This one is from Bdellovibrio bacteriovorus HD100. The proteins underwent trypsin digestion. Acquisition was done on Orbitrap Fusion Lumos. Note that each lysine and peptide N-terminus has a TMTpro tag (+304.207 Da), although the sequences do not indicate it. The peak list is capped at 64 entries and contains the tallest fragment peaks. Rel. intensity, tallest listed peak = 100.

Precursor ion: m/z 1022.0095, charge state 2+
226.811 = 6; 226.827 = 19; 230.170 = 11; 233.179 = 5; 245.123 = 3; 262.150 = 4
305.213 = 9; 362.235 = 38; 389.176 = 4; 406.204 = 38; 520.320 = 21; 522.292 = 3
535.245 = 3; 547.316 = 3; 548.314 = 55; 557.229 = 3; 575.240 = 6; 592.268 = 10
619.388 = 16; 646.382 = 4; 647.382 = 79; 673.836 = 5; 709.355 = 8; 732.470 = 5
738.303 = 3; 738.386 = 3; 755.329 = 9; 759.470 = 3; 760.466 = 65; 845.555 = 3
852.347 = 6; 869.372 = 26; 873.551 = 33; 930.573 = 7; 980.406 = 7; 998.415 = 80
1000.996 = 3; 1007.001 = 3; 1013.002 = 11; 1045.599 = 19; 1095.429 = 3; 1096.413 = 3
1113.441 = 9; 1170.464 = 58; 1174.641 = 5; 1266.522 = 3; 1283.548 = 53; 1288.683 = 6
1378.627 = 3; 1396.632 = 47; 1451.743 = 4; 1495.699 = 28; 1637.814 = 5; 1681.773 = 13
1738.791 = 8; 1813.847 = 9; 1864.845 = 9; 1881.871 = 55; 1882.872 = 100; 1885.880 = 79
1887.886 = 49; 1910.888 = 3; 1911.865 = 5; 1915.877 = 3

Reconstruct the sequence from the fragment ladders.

For the precursor at m/z 1022.0095 in charge state 2+, the neutral mass is 2042.004 Da.

Stepping through the y ions from the C-terminus, beginning from water plus a proton (19.018):
y2 262.150: +243.132 = tentatively R + S, order unknown
y4 406.204: +144.054 = tentatively G + S, order unknown
y5 535.245: +129.041 = E
y6 592.268: +57.023 = G
y7 755.329: +163.061 = Y
y8 869.372: +114.043 = N
y9 998.415: +129.043 = E
y10 1113.441: +115.026 = D
y11 1170.464: +57.023 = G
y12 1283.548: +113.084 = L/I
y13 1396.632: +113.084 = L/I
y14 1495.699: +99.067 = V
y15 1681.773: +186.074 = W
Taking the last y ion from MH+ leaves 361.24 = G with the terminal +304.21

b series, N-terminal end first, starting from the mass of a proton (1.007):
b1 362.235: +361.228 = G with the terminal +304.21
b2 548.314: +186.079 = W
b3 647.382: +99.068 = V
b4 760.466: +113.084 = L/I
b5 873.551: +113.085 = L/I
b6 930.573: +57.022 = G
b7 1045.599: +115.026 = D
b8 1174.641: +129.042 = E
b9 1288.683: +114.042 = N
b10 1451.743: +163.060 = Y
b? 1637.814: +186.071 = tentatively W, or A + D, or E + G, order unknown

Together the steps give GWVLLGDENYGE(144.054 Da)(243.132 Da), with each open stretch written as its mass. Each L may be isoleucine.

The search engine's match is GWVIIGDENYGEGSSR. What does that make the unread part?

GS accounts for the 144.054 gap (calc. 144.053).
SR accounts for the 243.132 gap (calc. 243.133).
Total: 2042.003 Da calculated, 2042.004 Da from the precursor.

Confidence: high, 99%
Ion assignments: y2-NH3 245.123 | y2 262.150 | tag ion 305.213 | b1 362.235 | y4-NH3 389.176 | y4 406.204 | a2 520.320 | y5 535.245 | b2 548.314 | y10²⁺ 557.229 | y6-NH3 575.240 | y6 592.268 | a3 619.388 | b3 647.382 | a4 732.470 | y7-NH3 738.303 | y7 755.329 | b4 760.466 | a5 845.555 | y8-NH3 852.347 | y8 869.372 | b5 873.551 | b6 930.573 | y9-H2O 980.406 | y9 998.415 | precursor-H2O²⁺ 1013.002 | b7 1045.599 | y10-H2O 1095.429 | y10-NH3 1096.413 | y10 1113.441 | y11 1170.464 | b8 1174.641 | y12-NH3 1266.522 | y12 1283.548 | b9 1288.683 | y13-H2O 1378.627 | y13 1396.632 | b10 1451.743 | y14 1495.699 | b12 1637.814 | y15 1681.773